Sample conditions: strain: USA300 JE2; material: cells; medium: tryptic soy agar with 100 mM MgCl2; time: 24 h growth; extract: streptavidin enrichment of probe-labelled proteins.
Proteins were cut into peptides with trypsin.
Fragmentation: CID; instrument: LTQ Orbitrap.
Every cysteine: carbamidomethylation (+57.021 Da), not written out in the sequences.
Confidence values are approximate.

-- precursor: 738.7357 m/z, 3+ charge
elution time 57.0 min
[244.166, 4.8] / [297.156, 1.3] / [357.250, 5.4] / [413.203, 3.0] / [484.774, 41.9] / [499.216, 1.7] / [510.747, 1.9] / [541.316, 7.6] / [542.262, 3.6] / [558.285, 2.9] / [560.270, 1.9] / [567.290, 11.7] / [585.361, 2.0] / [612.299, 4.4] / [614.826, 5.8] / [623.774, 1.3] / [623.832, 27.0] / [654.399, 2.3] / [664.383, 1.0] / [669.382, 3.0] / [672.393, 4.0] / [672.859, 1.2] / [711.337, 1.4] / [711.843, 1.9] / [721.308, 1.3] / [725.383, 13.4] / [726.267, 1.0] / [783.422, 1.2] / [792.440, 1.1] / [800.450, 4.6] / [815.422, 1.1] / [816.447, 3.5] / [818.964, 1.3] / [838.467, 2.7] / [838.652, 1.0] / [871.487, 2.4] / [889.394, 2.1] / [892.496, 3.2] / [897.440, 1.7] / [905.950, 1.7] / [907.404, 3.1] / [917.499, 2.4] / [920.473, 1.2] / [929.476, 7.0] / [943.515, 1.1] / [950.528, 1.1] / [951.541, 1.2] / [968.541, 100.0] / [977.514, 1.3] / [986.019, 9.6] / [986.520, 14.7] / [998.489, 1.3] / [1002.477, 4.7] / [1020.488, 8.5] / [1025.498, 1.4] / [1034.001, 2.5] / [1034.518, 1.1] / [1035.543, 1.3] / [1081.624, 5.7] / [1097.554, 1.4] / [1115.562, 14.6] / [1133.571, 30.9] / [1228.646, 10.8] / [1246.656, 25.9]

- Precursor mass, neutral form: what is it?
  2213.185 Da [(m/z − 1.00728) × 3].

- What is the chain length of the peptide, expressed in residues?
  It contains 20 residues.

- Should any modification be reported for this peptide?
  None.

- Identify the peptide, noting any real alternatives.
  ESLTFDDVLLIPAQSDILPK, probability 99%

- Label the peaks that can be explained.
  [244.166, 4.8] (y2) / [297.156, 1.3] (int. PAQ) / [357.250, 5.4] (y3) / [413.203, 3.0] (b4-H2O) / [484.774, 41.9] (y9++) / [499.216, 1.7] (int. PAQSD) / [510.747, 1.9] (?) / [541.316, 7.6] (y10++) / [542.262, 3.6] (?) / [558.285, 2.9] (?) / [560.270, 1.9] (b5-H2O) / [567.290, 11.7] (?) / [585.361, 2.0] (y5) / [612.299, 4.4] (int. PAQSDI) / [614.826, 5.8] (?) / [623.774, 1.3] (?) / [623.832, 27.0] (?) / [654.399, 2.3] (y12++) / [664.383, 1.0] (?) / [669.382, 3.0] (?) / [672.393, 4.0] (y6) / [672.859, 1.2] (?) / [711.337, 1.4] (?) / [711.843, 1.9] (?) / [721.308, 1.3] (?) / [725.383, 13.4] (?) / [726.267, 1.0] (?) / [783.422, 1.2] (y7-NH3) / [792.440, 1.1] (?) / [800.450, 4.6] (y7) / [815.422, 1.1] (?) / [816.447, 3.5] (?) / [818.964, 1.3] (y15++) / [838.467, 2.7] (?) / [838.652, 1.0] (?) / [871.487, 2.4] (y8) / [889.394, 2.1] (b8-H2O) / [892.496, 3.2] (y16++) / [897.440, 1.7] (?) / [905.950, 1.7] (?) / [907.404, 3.1] (b8) / [917.499, 2.4] (?) / [920.473, 1.2] (?) / [929.476, 7.0] (?) / [943.515, 1.1] (?) / [950.528, 1.1] (y9-H2O) / [951.541, 1.2] (?) / [968.541, 100.0] (y9) / [977.514, 1.3] (?) / [986.019, 9.6] (?) / [986.520, 14.7] (?) / [998.489, 1.3] (?) / [1002.477, 4.7] (b9-H2O) / [1020.488, 8.5] (b9) / [1025.498, 1.4] (?) / [1034.001, 2.5] (?) / [1034.518, 1.1] (?) / [1035.543, 1.3] (?) / [1081.624, 5.7] (y10) / [1097.554, 1.4] (?) / [1115.562, 14.6] (b10-H2O) / [1133.571, 30.9] (b10) / [1228.646, 10.8] (b11-H2O) / [1246.656, 25.9] (b11)

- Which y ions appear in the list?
  y2, y3, y5, y6, y7, y8, y9, y10, y12, y15 and y16.

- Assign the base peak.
  m/z 968.541 is due to y9, that is, the last 9 residues (PAQSDILPK), charge 1+.

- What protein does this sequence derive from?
  Inosine-5'-monophosphate dehydrogenase (guaB, P65169), residues 9 to 28.